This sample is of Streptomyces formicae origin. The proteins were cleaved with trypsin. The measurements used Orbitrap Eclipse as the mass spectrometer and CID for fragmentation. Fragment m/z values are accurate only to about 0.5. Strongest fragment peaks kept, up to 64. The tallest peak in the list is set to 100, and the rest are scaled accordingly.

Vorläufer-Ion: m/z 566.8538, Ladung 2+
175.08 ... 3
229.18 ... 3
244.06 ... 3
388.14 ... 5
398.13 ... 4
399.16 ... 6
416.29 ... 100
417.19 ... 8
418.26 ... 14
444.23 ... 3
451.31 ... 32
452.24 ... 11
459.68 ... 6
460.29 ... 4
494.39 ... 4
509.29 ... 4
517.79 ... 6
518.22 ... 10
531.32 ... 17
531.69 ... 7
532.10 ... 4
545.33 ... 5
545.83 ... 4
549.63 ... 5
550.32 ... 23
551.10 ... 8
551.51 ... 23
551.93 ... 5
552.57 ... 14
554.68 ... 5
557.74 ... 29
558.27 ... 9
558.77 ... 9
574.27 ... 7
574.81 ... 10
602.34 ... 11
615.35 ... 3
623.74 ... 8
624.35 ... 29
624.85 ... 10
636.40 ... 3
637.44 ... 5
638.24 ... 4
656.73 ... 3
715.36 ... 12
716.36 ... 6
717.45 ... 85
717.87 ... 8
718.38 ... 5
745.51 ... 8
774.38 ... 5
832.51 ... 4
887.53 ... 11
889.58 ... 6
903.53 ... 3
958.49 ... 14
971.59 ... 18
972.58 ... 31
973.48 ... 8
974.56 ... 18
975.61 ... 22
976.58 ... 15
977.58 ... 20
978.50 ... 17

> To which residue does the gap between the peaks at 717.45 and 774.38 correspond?
Peak-to-peak difference 56.93; matches glycine (G), residue mass 57.02.

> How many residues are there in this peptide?
Number of residues: 8.

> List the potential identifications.
1) [+304.2071]-LLADGLAR | 0.99

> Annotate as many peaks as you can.
y1	175.08
y2-NH3	229.18
y4-NH3	399.16
y4	416.29
y4+i	417.19
b1	418.26
b2 or y5	531.32
prec-H2O²⁺	557.74
y6 or b3	602.34
y7	715.36
y7+i	716.36
b4	717.45
b5	774.38
b6	887.53
b7	958.49

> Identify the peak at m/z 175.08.
At m/z 175.08: y1, corresponding to the last residue (R), charge 1+.

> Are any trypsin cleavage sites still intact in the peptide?
No missed sites.

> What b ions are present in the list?
b1, b4, b5, b6 and b7.

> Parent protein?
Siderophore biosynthesis non-ribosomal peptide synthetase modules (KY5_3423, A0A291Q9R1), residues 1264 to 1271.